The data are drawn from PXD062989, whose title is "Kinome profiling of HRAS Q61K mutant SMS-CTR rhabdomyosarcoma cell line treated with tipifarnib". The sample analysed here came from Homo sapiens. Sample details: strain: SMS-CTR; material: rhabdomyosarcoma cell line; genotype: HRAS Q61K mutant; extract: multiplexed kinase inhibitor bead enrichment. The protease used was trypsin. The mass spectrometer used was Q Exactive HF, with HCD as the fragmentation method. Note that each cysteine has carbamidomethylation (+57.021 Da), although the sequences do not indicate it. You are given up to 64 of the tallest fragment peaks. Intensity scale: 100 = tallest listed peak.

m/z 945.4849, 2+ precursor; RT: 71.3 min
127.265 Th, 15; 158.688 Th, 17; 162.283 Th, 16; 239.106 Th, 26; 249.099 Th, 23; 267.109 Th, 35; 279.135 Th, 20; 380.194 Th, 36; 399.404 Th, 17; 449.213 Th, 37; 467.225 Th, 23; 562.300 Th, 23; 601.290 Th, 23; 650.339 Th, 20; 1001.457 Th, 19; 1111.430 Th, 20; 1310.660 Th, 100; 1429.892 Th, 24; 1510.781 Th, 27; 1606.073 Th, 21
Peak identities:
  601.29 y5
  1001.46 y9
  1310.66 y12 +PLV
  1510.78 y14 +SL
  267.11 b2 +EH
  380.19 b3 +L
  467.23 b4 +S
  249.10 b2-H2O
  449.21 b4-H2O
  562.30 b5-H2O
First choice: EHLSLPLVDEGVPEEAR
Confidence: probable, 90%
Calculated mass: 1888.9531 Da | Explained intensity: 64% | Protein match: Myotonin-protein kinase (DMPK, Q09013) | Location: 295-311 | Species: Homo sapiens | Residues whose order the peaks leave open: E1-H2, P6-V8, D9-V12, P13-R17